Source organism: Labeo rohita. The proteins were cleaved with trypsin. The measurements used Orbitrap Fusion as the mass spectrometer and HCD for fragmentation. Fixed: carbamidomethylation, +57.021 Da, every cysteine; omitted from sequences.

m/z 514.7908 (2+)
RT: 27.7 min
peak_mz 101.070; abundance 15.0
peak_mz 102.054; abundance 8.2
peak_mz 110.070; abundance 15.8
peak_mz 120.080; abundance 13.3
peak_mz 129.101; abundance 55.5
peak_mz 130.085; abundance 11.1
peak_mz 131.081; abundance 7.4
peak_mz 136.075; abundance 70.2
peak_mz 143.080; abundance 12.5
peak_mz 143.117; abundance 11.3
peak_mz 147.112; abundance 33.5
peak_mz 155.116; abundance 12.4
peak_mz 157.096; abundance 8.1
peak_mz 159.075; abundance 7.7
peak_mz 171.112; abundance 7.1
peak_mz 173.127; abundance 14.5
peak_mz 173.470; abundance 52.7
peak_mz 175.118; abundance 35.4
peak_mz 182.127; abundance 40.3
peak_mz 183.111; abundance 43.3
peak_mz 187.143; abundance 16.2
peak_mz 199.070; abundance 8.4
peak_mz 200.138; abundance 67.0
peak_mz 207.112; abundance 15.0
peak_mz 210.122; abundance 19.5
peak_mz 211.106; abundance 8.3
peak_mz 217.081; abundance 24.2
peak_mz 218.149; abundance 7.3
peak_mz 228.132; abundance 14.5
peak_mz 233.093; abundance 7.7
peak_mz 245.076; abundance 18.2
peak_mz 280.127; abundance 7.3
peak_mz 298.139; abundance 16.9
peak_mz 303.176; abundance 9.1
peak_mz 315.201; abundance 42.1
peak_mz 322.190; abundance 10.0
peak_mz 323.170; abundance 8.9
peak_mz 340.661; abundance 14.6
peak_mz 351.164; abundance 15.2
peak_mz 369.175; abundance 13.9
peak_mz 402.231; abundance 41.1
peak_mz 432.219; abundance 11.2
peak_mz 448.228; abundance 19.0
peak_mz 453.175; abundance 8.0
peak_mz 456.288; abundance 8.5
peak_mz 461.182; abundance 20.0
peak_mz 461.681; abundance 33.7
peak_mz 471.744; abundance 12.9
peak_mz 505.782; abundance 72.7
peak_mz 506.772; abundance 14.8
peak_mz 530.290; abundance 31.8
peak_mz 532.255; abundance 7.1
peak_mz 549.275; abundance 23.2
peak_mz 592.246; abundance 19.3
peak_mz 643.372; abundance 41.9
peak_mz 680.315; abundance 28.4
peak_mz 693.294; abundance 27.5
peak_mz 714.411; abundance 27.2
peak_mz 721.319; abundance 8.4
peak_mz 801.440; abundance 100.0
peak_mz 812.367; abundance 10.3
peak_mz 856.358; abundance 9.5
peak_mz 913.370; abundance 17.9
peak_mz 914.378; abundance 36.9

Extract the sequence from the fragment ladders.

Precursor: m/z 514.7908; charge: 2+; neutral mass: 1027.567 Da.

y series, read from the C-terminus, starting from water plus a proton (19.018):
y1 147.112: +128.094 = K
y2 218.149: +71.037 = A
y3 315.201: +97.052 = P
y4 402.231: +87.030 = S
y5 530.290: +128.059 = Q
y6 643.372: +113.082 = L/I
y7 714.411: +71.039 = A
y8 801.440: +87.029 = S
The gap from the last y ion to the whole peptide (MH+) is 227.13, which corresponds to tentatively A + R, or L/I + N, or Q + V, order unknown

So far the sequence reads [227.13 Da]SALQSPAK, with masses in place of the unread parts. L stands for leucine or isoleucine, which have the same mass.

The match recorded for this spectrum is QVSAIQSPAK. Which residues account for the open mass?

227.13 Da is QV, whose residues add up to 227.127.
The whole peptide comes to 1027.566 Da, against 1027.567 measured.

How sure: 99%
Interpreted peaks: 101.070 is a1, 129.101 is y1-H2O, 130.085 is y1-NH3, 147.112 is y1, 200.138 is a2, 210.122 is b2-H2O, 211.106 is b2-NH3, 218.149 is y2, 228.132 is b2, 298.139 is b3-NH3, 315.201 is y3, 322.190 is y6^2, 369.175 is b4-NH3, 402.231 is y4, 505.782 is precursor-H2O^2, 530.290 is y5, 643.372 is y6, 714.411 is y7, 801.440 is y8
Likely also present: LGYTCEQR, 2+, precursor 513.74. Ions: 171.112 is b2, 175.118 is y1, 303.176 is y2, 432.219 is y3, 592.246 is y4, 693.294 is y5, 856.358 is y6, 913.370 is y7